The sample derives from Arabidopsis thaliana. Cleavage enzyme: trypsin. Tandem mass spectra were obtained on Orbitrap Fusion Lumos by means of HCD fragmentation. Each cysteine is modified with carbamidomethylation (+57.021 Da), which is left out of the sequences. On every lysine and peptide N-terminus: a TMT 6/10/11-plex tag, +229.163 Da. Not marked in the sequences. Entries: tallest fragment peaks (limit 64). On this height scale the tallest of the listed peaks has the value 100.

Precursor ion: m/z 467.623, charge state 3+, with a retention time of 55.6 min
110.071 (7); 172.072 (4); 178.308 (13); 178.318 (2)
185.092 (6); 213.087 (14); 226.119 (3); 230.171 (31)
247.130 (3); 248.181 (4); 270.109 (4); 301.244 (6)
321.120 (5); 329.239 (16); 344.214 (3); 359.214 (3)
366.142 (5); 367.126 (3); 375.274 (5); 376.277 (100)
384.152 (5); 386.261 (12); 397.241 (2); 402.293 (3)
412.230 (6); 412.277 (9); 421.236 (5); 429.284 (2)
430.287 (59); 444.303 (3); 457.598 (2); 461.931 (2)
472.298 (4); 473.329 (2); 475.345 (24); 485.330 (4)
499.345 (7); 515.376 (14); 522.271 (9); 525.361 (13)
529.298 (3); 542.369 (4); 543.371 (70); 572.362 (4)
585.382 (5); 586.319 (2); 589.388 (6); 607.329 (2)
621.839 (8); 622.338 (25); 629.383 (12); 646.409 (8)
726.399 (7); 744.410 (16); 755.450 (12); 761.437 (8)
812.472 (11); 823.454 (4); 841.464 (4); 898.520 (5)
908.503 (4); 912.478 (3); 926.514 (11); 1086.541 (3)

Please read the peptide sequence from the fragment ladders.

The neutral mass of the precursor (m/z 467.623, 3+) is 1399.847 Da.

y series, read from the C-terminus, starting from water plus a proton (19.018):
y1 376.277: +357.259 = K(+229.16)
y2 475.345: +99.068 = V
y3 589.388: +114.043 = N
y4 646.409: +57.021 = G
y5 761.437: +115.028 = D
From the last y ion to the whole peptide (MH+): 639.42 = an unread stretch

Series: b; read from: N-terminus; start: a proton (1.007):
b1 329.239: +328.232 = V with the terminal +229.16
b2 430.287: +101.048 = T
b3 543.371: +113.084 = L/I
b5 755.450: +212.079 = a gap that could be D + P
b6 812.472: +57.022 = G
b7 926.514: +114.042 = N
Interval from the last b ion to the full peptide (MH+ less H2O): 456.33 = a gap that could be K(+229.16) + V

The complement of y 761.437 lies 97.05 from b 543.371: P

The matching peptide is VTLPDGNVK; 1399.844 Da is its calculated mass. Telling L from I takes more than these masses.

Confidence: firm, 99%
Fragment ions: 172.072 (internal-GN); 185.092 (internal-PD-CO); 213.087 (internal-PD); 230.171 (intact tag); 270.109 (internal-PDG); 301.244 (a1); 329.239 (b1); 376.277 (y1); 384.152 (internal-PDGN); 402.293 (a2); 412.277 (b2-H2O); 421.236 (y6-NH3^2); 430.287 (b2); 475.345 (y2); 515.376 (a3); 525.361 (b3-H2O); 543.371 (b3); 572.362 (y3-NH3); 589.388 (y3); 629.383 (y4-NH3); 646.409 (y4); 744.410 (y5-NH3); 755.450 (b5); 761.437 (y5); 812.472 (b6); 841.464 (y6-NH3); 898.520 (a7); 908.503 (b7-H2O); 926.514 (b7)